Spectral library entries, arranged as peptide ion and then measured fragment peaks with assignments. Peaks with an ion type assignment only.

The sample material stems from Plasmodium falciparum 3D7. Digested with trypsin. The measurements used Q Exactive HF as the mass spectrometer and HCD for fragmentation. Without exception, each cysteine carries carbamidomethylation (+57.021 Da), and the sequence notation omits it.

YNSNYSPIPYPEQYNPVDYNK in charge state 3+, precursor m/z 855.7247
244.127 21 y2-NH3
261.090 13 b2-NH3
261.122 39 y4-H2O(2+)
261.155 36 y2
278.112 39 b2
298.175 18 internal SPI
312.155 30 internal PVD
347.133 13 b3-H2O
355.160 69 internal PEQ
365.144 15 b3
424.216 34 y3
426.198 17 internal NPVD
471.258 19 internal PIPY
487.217 15 internal PYPE
518.224 20 internal YPEQ
539.245 38 y4
718.344 12 y6-NH3
735.366 100 y6
826.326 15 b7
849.404 44 y7
922.400 26 b8-NH3
1012.463 39 y8
1123.500 17 y9-NH3
1140.535 28 y9
1269.584 24 y10
1366.620 64 y11
Match probability: 99%